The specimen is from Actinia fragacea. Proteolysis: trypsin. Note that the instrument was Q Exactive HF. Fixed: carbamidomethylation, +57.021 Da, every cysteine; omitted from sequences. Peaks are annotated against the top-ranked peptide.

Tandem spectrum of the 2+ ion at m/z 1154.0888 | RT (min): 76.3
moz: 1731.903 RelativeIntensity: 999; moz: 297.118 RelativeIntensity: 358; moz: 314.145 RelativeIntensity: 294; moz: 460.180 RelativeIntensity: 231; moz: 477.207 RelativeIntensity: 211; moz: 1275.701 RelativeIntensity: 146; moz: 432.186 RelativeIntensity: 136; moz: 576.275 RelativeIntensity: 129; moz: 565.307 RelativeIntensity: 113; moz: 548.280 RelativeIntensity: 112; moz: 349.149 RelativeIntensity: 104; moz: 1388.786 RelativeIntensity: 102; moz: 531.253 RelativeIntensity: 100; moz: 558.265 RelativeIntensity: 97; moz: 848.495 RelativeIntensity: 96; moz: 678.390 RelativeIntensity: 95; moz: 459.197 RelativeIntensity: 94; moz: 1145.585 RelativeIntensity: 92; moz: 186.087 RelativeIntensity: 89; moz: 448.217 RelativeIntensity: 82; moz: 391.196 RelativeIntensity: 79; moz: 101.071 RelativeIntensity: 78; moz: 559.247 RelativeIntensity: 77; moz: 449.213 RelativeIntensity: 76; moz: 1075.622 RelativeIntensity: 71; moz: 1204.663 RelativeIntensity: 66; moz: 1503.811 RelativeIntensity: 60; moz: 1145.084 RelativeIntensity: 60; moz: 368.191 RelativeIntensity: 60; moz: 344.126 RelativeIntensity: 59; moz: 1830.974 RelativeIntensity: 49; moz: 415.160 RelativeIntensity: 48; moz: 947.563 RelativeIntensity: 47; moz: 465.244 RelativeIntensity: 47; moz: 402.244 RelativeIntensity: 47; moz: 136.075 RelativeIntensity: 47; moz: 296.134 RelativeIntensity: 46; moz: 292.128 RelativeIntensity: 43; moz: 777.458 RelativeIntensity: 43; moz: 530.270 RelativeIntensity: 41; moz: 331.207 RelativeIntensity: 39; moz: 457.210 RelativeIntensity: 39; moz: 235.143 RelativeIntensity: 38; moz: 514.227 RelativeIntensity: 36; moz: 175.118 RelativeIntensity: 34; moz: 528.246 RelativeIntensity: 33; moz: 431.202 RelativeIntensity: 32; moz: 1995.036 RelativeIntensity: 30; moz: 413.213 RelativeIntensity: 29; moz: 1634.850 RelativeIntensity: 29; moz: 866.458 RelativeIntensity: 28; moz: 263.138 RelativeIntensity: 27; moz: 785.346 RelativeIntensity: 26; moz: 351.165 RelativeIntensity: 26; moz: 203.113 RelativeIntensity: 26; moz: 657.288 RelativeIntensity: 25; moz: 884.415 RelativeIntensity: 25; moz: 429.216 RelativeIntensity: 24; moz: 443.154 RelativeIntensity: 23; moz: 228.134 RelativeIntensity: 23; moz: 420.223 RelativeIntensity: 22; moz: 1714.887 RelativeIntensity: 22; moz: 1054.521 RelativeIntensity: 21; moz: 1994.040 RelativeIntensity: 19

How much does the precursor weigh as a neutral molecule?
First m/z − 1.00728, then × 2: 2306.163 Da.

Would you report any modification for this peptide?
Negative.

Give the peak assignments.
y1 175.118, y3 331.207, y4 402.244, y5 565.307, y6 678.390, y7 777.458, y8 848.495, y9 947.563, y10 1075.622, y11 1204.663, y12 1275.701, y13 1388.786, y14 1503.811, y15 1634.850, y16 1731.903, y16^2+ 866.458, y17 1830.974, y18 1994.040, b2 186.087, b3 314.145, b4 477.207, b5 576.275, y5-NH3 548.280, y16-NH3 1714.887, b3-H2O 296.134, b3-NH3 297.118, b4-H2O 459.197, b4-NH3 460.180, b5-H2O 558.265, b5-NH3 559.247, a1 101.071, a4 449.213, precursor-H2O^2+ 1145.084, precursor-NH3^2+ 1145.585, internal QV 228.134, internal YV-CO 235.143, internal YV 263.138, internal QY 292.128, internal PMD 344.126, internal GQY 349.149, internal QYV 391.196, internal GQYV 448.217, internal PMDI 457.210, internal PMDIA 528.246, internal PMDIAE 657.288, imm(Y) 136.075, y18 M+1 1995.036

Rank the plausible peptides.
QGQYVPMDIAEQVAVIYAGVR
Confidence: very strong, 99%

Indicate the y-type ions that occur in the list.
y1, y3, y4, y5, y6, y7, y8, y9, y10, y11, y12, y13, y14, y15, y16, y17 and y18.

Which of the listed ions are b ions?
b2, b3, b4 and b5.

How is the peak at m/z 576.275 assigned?
The signal at m/z 576.275 is annotated b5: the first 5 residues (QGQYV), charge 1+.

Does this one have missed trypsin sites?
The peptide contains none.